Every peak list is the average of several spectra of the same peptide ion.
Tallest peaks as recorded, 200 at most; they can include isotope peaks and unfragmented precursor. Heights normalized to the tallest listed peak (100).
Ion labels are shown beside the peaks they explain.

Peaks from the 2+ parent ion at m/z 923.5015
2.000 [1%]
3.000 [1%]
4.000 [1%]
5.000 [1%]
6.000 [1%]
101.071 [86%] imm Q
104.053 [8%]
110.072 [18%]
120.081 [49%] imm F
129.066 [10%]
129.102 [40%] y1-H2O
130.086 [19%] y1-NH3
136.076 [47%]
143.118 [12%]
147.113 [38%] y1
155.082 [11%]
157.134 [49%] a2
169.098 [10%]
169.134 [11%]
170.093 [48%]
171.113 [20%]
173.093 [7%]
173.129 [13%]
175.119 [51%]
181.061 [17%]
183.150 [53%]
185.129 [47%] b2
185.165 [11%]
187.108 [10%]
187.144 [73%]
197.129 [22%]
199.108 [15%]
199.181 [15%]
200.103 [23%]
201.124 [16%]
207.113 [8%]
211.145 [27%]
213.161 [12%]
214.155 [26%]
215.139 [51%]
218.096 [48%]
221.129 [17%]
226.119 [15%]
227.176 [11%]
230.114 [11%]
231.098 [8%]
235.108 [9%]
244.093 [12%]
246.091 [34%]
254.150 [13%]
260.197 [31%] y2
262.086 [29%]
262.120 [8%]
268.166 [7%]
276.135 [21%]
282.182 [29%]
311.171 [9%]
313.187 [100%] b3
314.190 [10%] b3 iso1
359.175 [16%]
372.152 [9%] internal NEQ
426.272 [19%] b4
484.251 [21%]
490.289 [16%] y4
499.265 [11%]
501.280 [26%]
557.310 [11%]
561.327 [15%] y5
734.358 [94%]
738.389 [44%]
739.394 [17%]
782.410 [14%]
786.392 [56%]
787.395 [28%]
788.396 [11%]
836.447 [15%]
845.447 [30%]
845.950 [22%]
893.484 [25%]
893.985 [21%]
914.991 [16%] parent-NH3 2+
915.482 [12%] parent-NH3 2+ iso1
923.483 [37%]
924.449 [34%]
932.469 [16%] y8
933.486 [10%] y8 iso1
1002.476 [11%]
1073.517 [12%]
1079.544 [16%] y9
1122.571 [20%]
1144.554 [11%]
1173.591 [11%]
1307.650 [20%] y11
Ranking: {"ALQILDLFNEQATELK": "near certain"}
Mods: none
Molecular formula: C83H136N20O27
Calculated mass: 1844.9884 Da
Share of listed intensity explained: 29%
Cleavages seen: 10 of 15
Protein match: HTH-type transcriptional regulator XynR (xynR, P77300)
Residues the ladder does not order: A1-L2, D6-L7, N9-Q11, T13-E14

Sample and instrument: Organism of origin: Escherichia coli. Ions fragmented via HCD.